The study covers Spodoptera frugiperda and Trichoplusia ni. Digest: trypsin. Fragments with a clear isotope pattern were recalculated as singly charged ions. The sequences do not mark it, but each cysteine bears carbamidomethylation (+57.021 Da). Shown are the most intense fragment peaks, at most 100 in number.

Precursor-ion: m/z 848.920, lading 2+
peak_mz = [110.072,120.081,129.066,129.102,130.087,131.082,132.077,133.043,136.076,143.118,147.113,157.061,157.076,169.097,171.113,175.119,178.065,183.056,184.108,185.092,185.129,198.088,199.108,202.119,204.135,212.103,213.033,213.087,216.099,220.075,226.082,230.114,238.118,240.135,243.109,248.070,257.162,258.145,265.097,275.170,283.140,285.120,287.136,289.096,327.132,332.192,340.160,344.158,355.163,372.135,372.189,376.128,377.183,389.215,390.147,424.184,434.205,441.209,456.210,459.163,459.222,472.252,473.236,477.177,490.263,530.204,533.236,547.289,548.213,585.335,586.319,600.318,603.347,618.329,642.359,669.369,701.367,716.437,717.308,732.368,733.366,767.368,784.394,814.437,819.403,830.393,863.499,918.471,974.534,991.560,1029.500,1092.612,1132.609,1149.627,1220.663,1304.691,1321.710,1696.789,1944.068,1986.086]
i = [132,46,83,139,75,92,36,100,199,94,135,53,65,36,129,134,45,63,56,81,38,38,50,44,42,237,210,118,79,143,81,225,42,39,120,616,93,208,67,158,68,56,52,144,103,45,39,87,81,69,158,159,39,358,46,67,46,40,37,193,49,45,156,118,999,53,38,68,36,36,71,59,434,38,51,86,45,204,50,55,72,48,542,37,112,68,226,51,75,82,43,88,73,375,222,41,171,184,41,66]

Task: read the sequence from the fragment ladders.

The neutral mass calculated from the precursor m/z 848.920 and charge 2+ is 1695.825 Da.

The y ladder begins at 19.018 (water plus a proton) and is read from the C-terminus:
y1 147.113: +128.095 = K
y2 275.170: +128.057 = Q
y3 389.215: +114.045 = N
y4 490.263: +101.048 = T
y5 603.347: +113.084 = L/I
y6 716.437: +113.090 = L/I
y7 863.499: +147.062 = F
y8 991.560: +128.061 = Q
y9 1092.612: +101.052 = T
y10 1149.627: +57.015 = G
y11 1220.663: +71.036 = A
y12 1321.710: +101.047 = T
Difference between MH+ and the last y ion: 375.12 = a gap (residues unknown)

b series, N-terminal end first, starting from the mass of a proton (1.007):
b2 248.070: +247.063 = a gap consistent with C(+57.02) + S
b3 376.128: +128.058 = Q
b4 477.177: +101.049 = T
b5 548.213: +71.036 = A

What the steps support is <247.063>QTAGTQFLLTNQK; they leave the rest open. Any L could be I.

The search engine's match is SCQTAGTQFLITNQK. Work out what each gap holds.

The gap of 247.063 is SC(cam), calculated 247.063.
The peptide's calculated mass is 1695.825 Da.

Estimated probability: 0.99
Explained peaks:
* 120.081 = F immonium
* 129.066 = internal AG
* 129.102 = y1-H2O
* 130.087 = y1-NH3
* 133.043 = C(cam) immonium
* 147.113 = y1
* 198.088 = internal TN-H2O
* 202.119 = internal QT-CO
* 212.103 = internal QT-H2O
* 216.099 = internal TN
* 220.075 = a2
* 230.114 = internal QT
* 243.109 = internal NQ
* 248.070 = b2
* 257.162 = y2-H2O
* 258.145 = y2-NH3
* 275.170 = y2
* 287.136 = internal GTQ
* 289.096 = internal CQ
* 344.158 = internal TNQ
* 372.135 = internal CQT-H2O
* 372.189 = y3-NH3
* 376.128 = b3
* 377.183 = internal TQF
* 389.215 = y3
* 390.147 = internal CQT
* 434.205 = internal GTQF
* 459.163 = b4-H2O
* 472.252 = y4-H2O
* 473.236 = y4-NH3
* 477.177 = b4
* 490.263 = y4
* 530.204 = b5-H2O
* 548.213 = b5
* 585.335 = y5-H2O
* 586.319 = y5-NH3
* 603.347 = y5
* 716.437 = y6
* 863.499 = y7
* 974.534 = y8-NH3
* 991.560 = y8
* 1092.612 = y9
* 1132.609 = y10-NH3
* 1149.627 = y10
* 1220.663 = y11
* 1304.691 = y12-NH3
* 1321.710 = y12